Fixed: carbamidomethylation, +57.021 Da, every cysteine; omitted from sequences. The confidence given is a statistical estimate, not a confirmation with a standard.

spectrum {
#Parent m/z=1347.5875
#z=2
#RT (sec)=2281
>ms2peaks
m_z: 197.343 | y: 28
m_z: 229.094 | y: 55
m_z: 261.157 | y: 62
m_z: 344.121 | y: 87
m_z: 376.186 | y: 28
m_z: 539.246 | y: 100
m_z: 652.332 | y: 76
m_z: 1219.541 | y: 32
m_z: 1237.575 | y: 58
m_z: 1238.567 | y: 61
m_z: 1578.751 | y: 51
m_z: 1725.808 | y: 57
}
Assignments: 229.094 is b2, 261.157 is y2, 344.121 is b3, 376.186 is y3, 539.246 is y4, 652.332 is y5, 1237.575 is y10, 1578.751 is y13, 1725.808 is y14
Possible sequences:
  NNDFSDEFFNNINENDLLYDNK 90%
Calculated monoisotopic mass: 2693.1518 Da | Precursor error: +3.2 ppm | Matched intensity: 83% | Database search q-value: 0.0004 | Measured neutral mass: 2693.160 Da

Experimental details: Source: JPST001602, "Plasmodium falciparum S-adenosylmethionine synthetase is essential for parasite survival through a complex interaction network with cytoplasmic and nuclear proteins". Conditions of this sample: organism: Plasmodium falciparum; strain: NF54; extract: streptavidin pull-down of biotinylated proteins; method: nanoLC-MS/MS Orbitrap Exploris 480 DDA positive mode. Proteins were subjected to digestion with trypsin. Fragmentation by HCD.